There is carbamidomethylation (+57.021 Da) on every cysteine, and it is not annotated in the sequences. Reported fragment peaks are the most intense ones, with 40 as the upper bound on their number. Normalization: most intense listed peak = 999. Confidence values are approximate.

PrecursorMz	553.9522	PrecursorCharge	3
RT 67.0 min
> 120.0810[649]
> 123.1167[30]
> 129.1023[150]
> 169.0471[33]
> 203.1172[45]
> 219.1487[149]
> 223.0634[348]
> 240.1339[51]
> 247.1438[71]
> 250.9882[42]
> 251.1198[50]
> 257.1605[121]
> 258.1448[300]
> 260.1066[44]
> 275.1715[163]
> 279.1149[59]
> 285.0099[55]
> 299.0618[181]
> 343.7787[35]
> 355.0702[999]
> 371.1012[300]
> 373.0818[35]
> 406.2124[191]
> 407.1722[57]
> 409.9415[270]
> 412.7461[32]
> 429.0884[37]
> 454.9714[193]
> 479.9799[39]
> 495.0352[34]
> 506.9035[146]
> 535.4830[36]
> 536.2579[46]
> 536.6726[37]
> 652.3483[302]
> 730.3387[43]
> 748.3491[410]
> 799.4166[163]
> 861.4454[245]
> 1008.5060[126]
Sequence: KEFLDDLFVFMQK [0.99]
Elemental formula: C79H118N16O21S | Explained intensity: 50% | Backbone bonds with an ion: 6 of 12 | Protein: AT-rich interactive domain-containing protein 3B (ARID3B, Q8IVW6) | Location: 219-231 | Protein's organism: Homo sapiens | Precursor neutral mass: 1658.835 Da | Residues whose order the peaks leave open: K1-E2, F3-D6, V9-F10, Q12-K13
Assigned peaks: y2 275.1715; y3 406.2124; y5 652.3483; y6 799.4166; b2 258.1448; b6 748.3491; b8 1008.5060; y1-18 129.1023; y2-18 257.1605; y4-17 536.2579; b2-18 240.1339; b6-18 730.3387; int. FV-28 219.1487; int. FV 247.1438; int. FM-28 251.1198; int. MQ 260.1066; int. FM 279.1149; int. FMQ 407.1722; immonium F 120.0810

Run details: The sample material stems from Homo sapiens. Digested with trypsin. The peptide ions were fragmented by HCD.